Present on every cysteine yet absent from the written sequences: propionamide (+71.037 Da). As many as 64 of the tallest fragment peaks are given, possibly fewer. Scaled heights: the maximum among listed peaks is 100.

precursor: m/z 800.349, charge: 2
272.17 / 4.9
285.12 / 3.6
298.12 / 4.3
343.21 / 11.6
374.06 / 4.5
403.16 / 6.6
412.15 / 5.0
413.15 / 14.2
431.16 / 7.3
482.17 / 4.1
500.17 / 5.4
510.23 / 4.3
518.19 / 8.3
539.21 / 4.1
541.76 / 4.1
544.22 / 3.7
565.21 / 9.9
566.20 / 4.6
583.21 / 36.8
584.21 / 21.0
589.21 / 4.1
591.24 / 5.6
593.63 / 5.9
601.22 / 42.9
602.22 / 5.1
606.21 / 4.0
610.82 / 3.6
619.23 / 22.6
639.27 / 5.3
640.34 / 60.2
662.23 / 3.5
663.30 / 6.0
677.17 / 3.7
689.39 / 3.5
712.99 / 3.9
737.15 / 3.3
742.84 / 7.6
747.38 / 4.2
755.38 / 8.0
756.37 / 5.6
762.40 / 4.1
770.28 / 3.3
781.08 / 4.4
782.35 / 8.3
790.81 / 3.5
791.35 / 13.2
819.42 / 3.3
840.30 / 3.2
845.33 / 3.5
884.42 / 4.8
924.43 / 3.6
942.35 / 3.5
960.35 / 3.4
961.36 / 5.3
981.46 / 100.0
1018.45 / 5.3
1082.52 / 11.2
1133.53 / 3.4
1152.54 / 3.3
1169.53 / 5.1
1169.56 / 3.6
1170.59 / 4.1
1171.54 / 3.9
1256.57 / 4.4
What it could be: {"DGGGGSSTPEDPAEAPR": "high"}
Molecular formula: C63H98N20O29
Explained intensity: 61%
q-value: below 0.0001
Source protein: Brevican core protein (BCAN, Q96GW7)
Position in protein: 413-429
Order not shown by the fragments: P12-E14, P16-R17
Annotated peaks: y2 (272.17), y3 (343.21), y6 (640.34), y7 (755.38), y8 (884.42), y9 (981.46), y10 (1082.52), y10²⁺ (541.76), y11 (1169.53), y12 (1256.57), y16²⁺ (742.84), b6 (431.16), b7 (518.19), b8 (619.23), b10 (845.33), b11 (960.35), b6-H2O (413.15), b7-H2O (500.17), b8-H2O (601.22), b11-H2O (942.35), a6 (403.16), a8 (591.24), precursor-H2O²⁺ (791.35)

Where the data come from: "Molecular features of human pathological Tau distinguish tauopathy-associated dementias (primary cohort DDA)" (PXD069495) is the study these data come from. Material from Homo sapiens was analysed. Recorded for this sample: material: cerebral cortex; clinical group: chronic traumatic encephalopathy; extract: sarkosyl-insoluble fraction. Peptides were produced with trypsin as the protease. Data were collected on timsTOF Pro.